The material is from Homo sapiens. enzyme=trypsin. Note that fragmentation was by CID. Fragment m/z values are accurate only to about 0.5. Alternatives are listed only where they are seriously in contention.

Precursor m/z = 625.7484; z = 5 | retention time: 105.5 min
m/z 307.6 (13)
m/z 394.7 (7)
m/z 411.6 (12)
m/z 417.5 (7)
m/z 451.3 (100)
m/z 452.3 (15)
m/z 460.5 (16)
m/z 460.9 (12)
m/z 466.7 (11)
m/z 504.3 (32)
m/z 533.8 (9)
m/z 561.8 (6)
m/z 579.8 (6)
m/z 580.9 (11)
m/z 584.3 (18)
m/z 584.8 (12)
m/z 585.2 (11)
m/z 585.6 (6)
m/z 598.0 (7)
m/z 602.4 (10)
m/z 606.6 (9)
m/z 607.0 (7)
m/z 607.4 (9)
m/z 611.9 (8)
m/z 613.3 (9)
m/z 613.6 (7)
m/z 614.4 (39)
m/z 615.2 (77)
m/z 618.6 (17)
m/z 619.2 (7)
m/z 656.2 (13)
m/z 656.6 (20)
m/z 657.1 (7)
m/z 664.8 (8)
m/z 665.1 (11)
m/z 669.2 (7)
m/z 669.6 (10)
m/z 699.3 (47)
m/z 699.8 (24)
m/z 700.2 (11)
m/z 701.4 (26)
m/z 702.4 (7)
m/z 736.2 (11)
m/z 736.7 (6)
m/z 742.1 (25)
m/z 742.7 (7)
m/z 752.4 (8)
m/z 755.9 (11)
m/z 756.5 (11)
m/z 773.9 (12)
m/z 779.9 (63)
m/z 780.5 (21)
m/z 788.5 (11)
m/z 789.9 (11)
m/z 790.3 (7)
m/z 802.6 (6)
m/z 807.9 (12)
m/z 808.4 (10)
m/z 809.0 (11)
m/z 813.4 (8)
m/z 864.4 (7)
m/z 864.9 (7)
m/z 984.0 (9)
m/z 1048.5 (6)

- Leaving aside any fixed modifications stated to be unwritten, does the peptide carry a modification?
  Yes, the following: a TMTpro tag on the N-terminus, a TMTpro tag on K2 and a TMTpro tag on K19.

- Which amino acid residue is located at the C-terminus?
  K (lysine).

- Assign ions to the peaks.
  y(1) +K(+304.21) = 451.3, y(2) +Y = 614.4, y(2)²⁺ = 307.6, y(3) +S = 701.4, y(4) +S = 788.5, y(4)²⁺ = 394.7, y(7)²⁺ +EQI = 579.8, y(11)²⁺ = 807.9, y(12)²⁺ +I = 864.4, b(4)²⁺ = 533.8, b(5)²⁺ +T = 584.3, b(7)²⁺ +TE = 699.3, b(8)²⁺ +I = 755.9, b(9)²⁺ +D = 813.4, b(12)²⁺ +NNI = 984.0, y(1) 13C = 452.3, y(3) 13C = 702.4

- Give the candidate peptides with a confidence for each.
  (+304.21)-SK(+304.21)ELTTEIDNNIEQISSYK(+304.21) 99%